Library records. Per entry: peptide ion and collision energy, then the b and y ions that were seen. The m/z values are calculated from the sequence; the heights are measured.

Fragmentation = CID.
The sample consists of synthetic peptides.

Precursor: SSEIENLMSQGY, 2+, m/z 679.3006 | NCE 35
#1 239.103 (9) y2
#2 304.114 (8) b3
#3 367.161 (8) y3
#4 417.198 (20) b4
#5 454.193 (86) y4
#6 546.241 (43) b5
#7 585.234 (100) y5
#8 660.284 (31) b6
#9 698.318 (42) y6
#10 773.368 (60) b7
#11 812.361 (48) y7
#12 904.408 (79) b8
#13 941.403 (28) y8
#14 991.440 (7) b9
#15 1054.487 (4) y9
#16 1119.499 (15) b10
#17 1176.520 (8) b11

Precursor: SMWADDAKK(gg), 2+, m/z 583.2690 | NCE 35
#1 219.080 (7) b2
#2 261.156 (11) y1
#3 389.251 (7) y2
#4 405.159 (15) b3
#5 460.288 (14) y3
#6 474.233 (100) y7^2
#7 476.196 (17) b4
#8 539.753 (4) y8^2
#9 575.315 (28) y4
#10 591.223 (3) b5
#11 690.342 (38) y5
#12 706.250 (7) b6
#13 761.379 (52) y6
#14 777.287 (6) b7
#15 905.382 (7) b8
#16 947.458 (31) y7

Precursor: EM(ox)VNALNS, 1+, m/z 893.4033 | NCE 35
#1 277.085 (2) b2
#2 376.154 (2) b3
#3 404.214 (2) y4
#4 490.197 (5) b4
#5 518.257 (12) y5
#6 561.234 (27) b5
#7 617.325 (15) y6
#8 674.318 (100) b6
#9 764.361 (7) y7
#10 788.361 (68) b7

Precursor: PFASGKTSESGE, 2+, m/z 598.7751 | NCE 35
#1 205.082 (3) y2
#2 245.128 (29) b2
#3 292.114 (6) y3
#4 316.166 (19) b3
#5 388.701 (1) b8^2
#6 403.198 (8) b4
#7 421.157 (1) y4
#8 453.222 (23) b9^2
#9 460.219 (5) b5
#10 476.715 (1) y10^2
#11 508.189 (8) y5
#12 525.249 (7) b11^2
#13 550.249 (29) y11^2
#14 588.314 (3) b6
#15 609.236 (2) y6
#16 689.362 (5) b7
#17 737.331 (7) y7
#18 776.394 (5) b8
#19 794.353 (23) y8
#20 881.385 (35) y9
#21 905.436 (17) b9
#22 952.422 (100) y10
#23 992.468 (5) b10
#24 1049.490 (2) b11
#25 1099.490 (17) y11

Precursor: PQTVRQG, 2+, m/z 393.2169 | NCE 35
#1 204.098 (1) y2
#2 226.119 (41) b2
#3 291.672 (1) b5^2
#4 327.166 (9) b3
#5 344.690 (6) y6^2
#6 355.701 (8) b6^2
#7 360.199 (5) y3
#8 459.267 (12) y4
#9 560.315 (100) y5
#10 582.336 (3) b5
#11 688.374 (15) y6

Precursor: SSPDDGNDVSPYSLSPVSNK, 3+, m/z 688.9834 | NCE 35
#1 502.178 (3) b5
#2 544.309 (5) y5
#3 546.290 (24) y10^2
#4 559.199 (2) b6
#5 589.806 (18) y11^2
#6 631.341 (100) y6
#7 639.340 (3) y12^2
#8 673.242 (6) b7
#9 744.425 (2) y7
#10 753.875 (2) y14^2
#11 782.386 (3) y15^2
#12 788.269 (3) b8
#13 831.457 (5) y8
#14 839.900 (5) y16^2
#15 887.338 (8) b9
#16 897.413 (2) y17^2
#17 945.939 (50) y18^2
#18 974.370 (11) b10
#19 1091.573 (3) y10

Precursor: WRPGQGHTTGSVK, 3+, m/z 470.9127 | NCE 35
#1 147.113 (17) y1
#2 341.675 (8) b6^2
#3 343.188 (33) b2
#4 365.198 (17) y7^2
#5 393.709 (8) y8^2
#6 410.204 (75) b7^2
#7 457.738 (8) y9^2
#8 460.728 (50) b8^2
#9 491.282 (33) y5
#10 534.775 (58) y11^2
#11 539.763 (8) b10^2
#12 583.279 (50) b11^2
#13 592.330 (100) y6
#14 612.826 (42) y12^2
#15 625.320 (25) b5
#16 632.813 (67) b12^2
#17 682.342 (17) b6
#18 729.389 (8) y7

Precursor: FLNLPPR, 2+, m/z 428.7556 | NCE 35
#1 261.160 (41) b2
#2 272.172 (3) y2
#3 298.679 (5) y5^2
#4 355.221 (2) y6^2
#5 369.224 (97) y3
#6 375.203 (30) b3
#7 482.309 (24) y4
#8 488.287 (48) b4
#9 585.340 (2) b5
#10 596.352 (100) y5
#11 709.436 (2) y6

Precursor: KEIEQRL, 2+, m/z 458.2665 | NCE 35
#1 258.145 (12) b2
#2 288.203 (4) y2
#3 329.698 (4) y5^2
#4 371.229 (11) b3
#5 392.719 (32) b6^2
#6 394.219 (13) y6^2
#7 416.262 (46) y3
#8 500.271 (18) b4
#9 545.304 (31) y4
#10 628.330 (1) b5
#11 658.388 (87) y5
#12 784.431 (2) b6
#13 787.431 (100) y6